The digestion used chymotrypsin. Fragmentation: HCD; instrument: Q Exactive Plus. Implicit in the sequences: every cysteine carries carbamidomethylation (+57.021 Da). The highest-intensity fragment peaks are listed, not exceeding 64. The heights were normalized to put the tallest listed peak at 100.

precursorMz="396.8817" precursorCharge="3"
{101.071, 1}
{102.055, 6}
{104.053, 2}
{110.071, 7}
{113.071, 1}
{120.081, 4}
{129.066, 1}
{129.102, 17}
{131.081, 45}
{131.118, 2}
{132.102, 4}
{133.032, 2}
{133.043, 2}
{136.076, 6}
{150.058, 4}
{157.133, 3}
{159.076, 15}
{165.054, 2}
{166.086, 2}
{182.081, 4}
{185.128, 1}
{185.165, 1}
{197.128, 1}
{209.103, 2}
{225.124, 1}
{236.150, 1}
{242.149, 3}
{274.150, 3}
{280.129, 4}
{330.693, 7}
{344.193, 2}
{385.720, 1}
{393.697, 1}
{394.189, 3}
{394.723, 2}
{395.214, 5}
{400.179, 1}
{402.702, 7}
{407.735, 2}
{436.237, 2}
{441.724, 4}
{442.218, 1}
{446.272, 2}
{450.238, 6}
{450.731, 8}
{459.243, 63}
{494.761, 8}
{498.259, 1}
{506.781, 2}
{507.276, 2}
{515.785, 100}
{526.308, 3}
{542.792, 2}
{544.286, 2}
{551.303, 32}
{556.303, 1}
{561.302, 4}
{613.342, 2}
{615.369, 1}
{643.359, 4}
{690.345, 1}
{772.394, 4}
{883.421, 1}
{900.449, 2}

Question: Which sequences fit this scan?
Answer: SALQESRREL (near certain, 99%)

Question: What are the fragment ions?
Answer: 132.10 = y1 | 330.69 = y5 2+ | 395.21 = y6 2+ | 459.24 = y7 2+ | 515.79 = y8 2+ | 344.19 = y8 3+ | 551.30 = y9 2+ | 159.08 = b2 | 772.39 = b7 | 900.45 = y7-NH3 | 450.24 = y7-H2O 2+ | 450.73 = y7-NH3 2+ | 506.78 = y8-H2O 2+ | 507.28 = y8-NH3 2+ | 542.79 = y9-NH3 2+ | 131.08 = a2 | 157.13 = internal AL-CO | 185.13 = internal AL | 242.15 = internal LQ | 101.07 = immonium Q | 102.06 = immonium E